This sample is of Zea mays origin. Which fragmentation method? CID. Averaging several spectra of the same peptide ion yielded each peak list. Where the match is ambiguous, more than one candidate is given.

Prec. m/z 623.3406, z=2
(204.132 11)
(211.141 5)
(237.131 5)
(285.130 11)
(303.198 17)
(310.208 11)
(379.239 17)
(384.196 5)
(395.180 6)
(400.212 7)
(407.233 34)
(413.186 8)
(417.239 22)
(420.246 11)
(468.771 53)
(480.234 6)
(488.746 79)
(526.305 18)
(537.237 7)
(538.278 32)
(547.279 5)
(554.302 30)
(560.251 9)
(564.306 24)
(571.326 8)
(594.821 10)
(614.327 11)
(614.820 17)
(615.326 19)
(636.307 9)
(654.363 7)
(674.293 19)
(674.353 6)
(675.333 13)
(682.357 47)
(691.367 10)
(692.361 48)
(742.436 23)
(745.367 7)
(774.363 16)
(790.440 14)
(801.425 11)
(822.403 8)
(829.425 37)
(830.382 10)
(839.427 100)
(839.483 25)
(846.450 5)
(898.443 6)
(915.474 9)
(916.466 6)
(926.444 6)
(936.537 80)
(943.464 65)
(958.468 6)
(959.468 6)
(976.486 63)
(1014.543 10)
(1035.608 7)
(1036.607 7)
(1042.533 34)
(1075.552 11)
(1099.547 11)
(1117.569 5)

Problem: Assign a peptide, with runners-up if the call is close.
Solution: GLVHFQFNVGK - 0.99

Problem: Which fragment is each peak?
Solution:
ion	m/z
y2 +GK	204.132
y3 +V	303.198
y4 +N	417.239
y5 +F	564.306
y6 +Q	692.361
y7 +F	839.427
y8 +H	976.486
y8^2+	488.746
y9 +V	1075.552
y9^2+	538.278
y10^2+ +L	594.821
b4	407.233
b5 +F	554.302
b6 +Q	682.357
b7 +F	829.425
b8 +N	943.464
b9 +V	1042.533
b10 +G	1099.547
y4-NH3	400.212
y5-NH3	547.279
y6-NH3	675.333
y7-NH3	822.403
y8-NH3	959.468
y8-NH3^2+	480.234
b8-NH3	926.444
a4	379.239
a5	526.305
a6	654.363
a7	801.425
a8	915.474
a9	1014.543
precursor-H2O^2+	614.327
precursor-NH3^2+	614.820
internal VH	237.131
internal HF	285.130
internal VHF	384.196
internal HFQ	413.186
internal FQFN	537.237
internal HFQF	560.251
precursor-NH3^2+ iso1	615.326
a8 iso1	916.466

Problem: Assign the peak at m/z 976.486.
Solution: The signal at m/z 976.486 is annotated y8: the last 8 residues (HFQFNVGK), charge 1+.

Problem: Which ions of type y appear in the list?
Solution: y2, y3, y4, y5, y6, y7, y8, y9 and y10.

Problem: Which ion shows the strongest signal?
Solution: The annotation at m/z 839.427 is y7, which stands for the last 7 residues (FQFNVGK), charge 1+.

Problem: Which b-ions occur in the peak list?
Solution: b4, b5, b6, b7, b8, b9 and b10.